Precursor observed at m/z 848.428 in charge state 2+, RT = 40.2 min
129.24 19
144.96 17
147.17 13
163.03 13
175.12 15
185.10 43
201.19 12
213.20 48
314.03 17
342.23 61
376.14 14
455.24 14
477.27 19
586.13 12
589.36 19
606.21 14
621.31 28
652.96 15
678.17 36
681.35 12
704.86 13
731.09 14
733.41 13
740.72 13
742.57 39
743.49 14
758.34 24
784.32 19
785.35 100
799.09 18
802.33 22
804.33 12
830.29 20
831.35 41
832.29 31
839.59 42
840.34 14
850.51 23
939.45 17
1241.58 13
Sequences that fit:
1) VIEIAAC[Carbamidomethyl]HSTHTSAAK (99%)
Modifications: carbamidomethylation on C7; Chemical formula: C71H118N22O24S; Matched intensity: 61%; Cleavages seen: 9 of 15; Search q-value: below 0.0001; Source protein: RCC1 and BTB domain-containing protein 1 (Rcbtb1, Q6NXM2); Species: Mus musculus; Measured neutral mass: 1694.841 Da; Order taken from the database: A5-C7, S9-H11, S13-A15
Assigned peaks:
147.17 y_1+
376.14 y_4+
477.27 y_5+
802.33 y_8+
939.45 y_9+
1241.58 y_12+
621.31 y_12++
678.17 y_13++
742.57 y_14++
799.09 y_15++
213.20 b_2+
342.23 b_3+
455.24 b_4+
201.19 y_2-NH3+
784.32 y_8-H2O+
785.35 y_8-NH3+
733.41 y_14-H2O++
185.10 a_2+
839.59 precursor-H2O++

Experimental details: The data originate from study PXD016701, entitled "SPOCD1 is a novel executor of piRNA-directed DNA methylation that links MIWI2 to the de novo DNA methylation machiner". The origin of the sample is Mus musculus. Sample details: material: foetal testis; time: embryonic day 16.5; genotype: wild type; treatment: benzonase; extract: anti-HA immunoprecipitation. Proteins were proteolysed with trypsin. Instrument: Orbitrap Fusion Lumos, HCD. Fragment m/z values are accurate only to about 0.5.